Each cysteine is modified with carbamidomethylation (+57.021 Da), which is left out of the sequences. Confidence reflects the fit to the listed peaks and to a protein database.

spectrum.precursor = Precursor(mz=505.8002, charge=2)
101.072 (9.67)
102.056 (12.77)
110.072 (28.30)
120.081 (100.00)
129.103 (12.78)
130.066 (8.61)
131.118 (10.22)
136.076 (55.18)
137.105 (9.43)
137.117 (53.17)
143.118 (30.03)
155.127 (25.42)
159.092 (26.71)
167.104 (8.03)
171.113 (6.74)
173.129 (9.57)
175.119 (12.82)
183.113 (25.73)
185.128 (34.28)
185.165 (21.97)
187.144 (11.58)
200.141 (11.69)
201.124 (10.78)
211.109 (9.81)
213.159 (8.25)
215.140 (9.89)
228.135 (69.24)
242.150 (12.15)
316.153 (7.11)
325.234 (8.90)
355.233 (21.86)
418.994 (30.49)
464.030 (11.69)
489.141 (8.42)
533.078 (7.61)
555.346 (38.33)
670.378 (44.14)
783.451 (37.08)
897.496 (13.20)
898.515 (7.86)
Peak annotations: y1+ +R[+10.0083] = 185.13, y2+ +G = 242.15, y3+ +I = 355.23, y5+ +SI = 555.35, y6+ +D = 670.38, y7+ +L = 783.45, y8+ +N = 897.50, b2+ +LN = 228.14, b2-NH3+ = 211.11, a2+ = 200.14, LDS internal = 316.15
Possible sequences:
  LNLDSIIGR[+10.0083]	secure, 99%
Mods: a heavy SILAC label on R9; Chemical formula: C37[13C]6H77N9[15N]4O14; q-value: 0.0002; Precursor neutral mass: 1009.586 Da; Residues the ladder does not order: S5-I6

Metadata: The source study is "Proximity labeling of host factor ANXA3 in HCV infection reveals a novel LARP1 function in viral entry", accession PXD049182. Experimental condition: organism: Homo sapiens; hepatitis C virus; strain: Huh7.5; material: cell lysate streptavidin pull-down; extract: biotinylated proteins, streptavidin enrichment, in-gel trypsin digest. Proteolytic enzyme: trypsin. Tandem mass spectra were obtained on Q Exactive by means of HCD fragmentation.